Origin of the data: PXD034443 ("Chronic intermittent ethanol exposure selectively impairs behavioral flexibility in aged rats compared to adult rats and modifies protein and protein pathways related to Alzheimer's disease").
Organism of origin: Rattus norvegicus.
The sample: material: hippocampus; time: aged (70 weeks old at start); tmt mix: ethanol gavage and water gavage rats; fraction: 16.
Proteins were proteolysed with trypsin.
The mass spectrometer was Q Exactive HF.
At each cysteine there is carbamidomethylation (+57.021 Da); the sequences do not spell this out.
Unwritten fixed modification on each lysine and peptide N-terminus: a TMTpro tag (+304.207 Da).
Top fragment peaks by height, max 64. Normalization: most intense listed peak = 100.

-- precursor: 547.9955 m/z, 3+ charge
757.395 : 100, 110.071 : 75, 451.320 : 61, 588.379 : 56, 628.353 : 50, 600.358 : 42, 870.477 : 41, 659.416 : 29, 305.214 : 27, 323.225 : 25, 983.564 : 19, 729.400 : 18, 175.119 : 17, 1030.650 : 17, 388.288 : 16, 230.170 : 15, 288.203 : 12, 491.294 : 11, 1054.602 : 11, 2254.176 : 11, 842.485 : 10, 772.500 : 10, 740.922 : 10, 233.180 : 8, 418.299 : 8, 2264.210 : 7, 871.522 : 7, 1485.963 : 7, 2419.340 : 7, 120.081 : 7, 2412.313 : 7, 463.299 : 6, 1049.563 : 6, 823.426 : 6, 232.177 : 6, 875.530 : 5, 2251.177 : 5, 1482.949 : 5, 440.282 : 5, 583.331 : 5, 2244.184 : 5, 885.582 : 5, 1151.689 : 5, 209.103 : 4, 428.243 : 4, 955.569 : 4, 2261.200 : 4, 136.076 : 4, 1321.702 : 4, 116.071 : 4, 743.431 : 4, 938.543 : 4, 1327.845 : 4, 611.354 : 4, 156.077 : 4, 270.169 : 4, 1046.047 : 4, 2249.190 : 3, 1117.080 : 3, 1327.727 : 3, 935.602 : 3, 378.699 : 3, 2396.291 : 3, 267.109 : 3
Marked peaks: [(451.320, "y1 +K"), (588.379, "y2 +H"), (659.416, "y3 +A"), (772.500, "y4 +L"), (885.582, "y5 +L"), (1151.689, "y7 +HE"), (491.294, "b1 +W"), (628.353, "b2 +H"), (757.395, "b3 +E"), (870.477, "b4 +L"), (983.564, "b5 +L"), (1054.602, "b6 +A"), (463.299, "a1"), (600.358, "a2"), (729.400, "a3"), (842.485, "a4"), (955.569, "a5"), (209.103, "int. AH"), (267.109, "int. HE"), (110.071, "imm H"), (305.214, "whole tag")]
Proposed sequence: WHELLAHK 99%
Chemical formula: C65[13C]14H122N16[15N]4O17; Precursor error: -0.1 ppm; Intensity explained: 67%; Backbone bonds with an ion: 7 of 7; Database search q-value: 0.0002; Protein match: Acid ceramidase (Asah1, Q6P7S1); Location: 61-68; Observed mass: 1640.965 Da